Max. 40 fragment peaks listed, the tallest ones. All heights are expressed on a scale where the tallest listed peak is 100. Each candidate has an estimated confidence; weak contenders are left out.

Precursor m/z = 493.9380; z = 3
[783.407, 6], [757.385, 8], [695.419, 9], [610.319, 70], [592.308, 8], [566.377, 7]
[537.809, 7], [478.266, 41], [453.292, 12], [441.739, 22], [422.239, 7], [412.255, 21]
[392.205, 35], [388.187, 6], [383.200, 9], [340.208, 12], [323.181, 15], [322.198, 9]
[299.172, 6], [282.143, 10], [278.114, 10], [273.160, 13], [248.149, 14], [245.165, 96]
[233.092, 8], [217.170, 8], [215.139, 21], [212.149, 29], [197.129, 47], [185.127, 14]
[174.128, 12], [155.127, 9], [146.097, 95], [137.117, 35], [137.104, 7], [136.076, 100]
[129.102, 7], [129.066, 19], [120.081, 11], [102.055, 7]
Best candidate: EIYNEK(+8)ELLQGK(+8) - 0.95
PTMs: a heavy SILAC label on K6 and a heavy SILAC label on K12 | Molecular formula: C53[13C]12H106N12[15N]4O22 | Calculated monoisotopic mass: 1478.7952 Da | Mass error: -2.0 ppm | Bonds covered: 7 of 11 | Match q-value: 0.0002 | Organism: Homo sapiens | Precursor neutral mass: 1478.792 Da | Stretches of unproven order: E1-Y3, N4-K6
Peak labels:
  102.055 a1
  136.076 imm(Y)
  137.117 y1-H2O
  155.127 y1
  212.149 y2
  215.139 a2
  299.172 internal LQG
  322.198 y3-H2O
  323.181 y3-NH3
  340.208 y3
  388.187 b3-H2O
  412.255 internal LLQG
  453.292 y4
  537.809 y9^2
  566.377 y5
  695.419 y6

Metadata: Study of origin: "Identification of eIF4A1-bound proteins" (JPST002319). Taxonomy: Homo sapiens. Conditions of this sample: strain: HEK293; material: cells; extract: streptavidin pulldown; silac mix: light naive cells vs heavy SBP-tagged eIF4A1-expressing cells. The proteins had been digested by trypsin. Acquisition instrument: Q Exactive.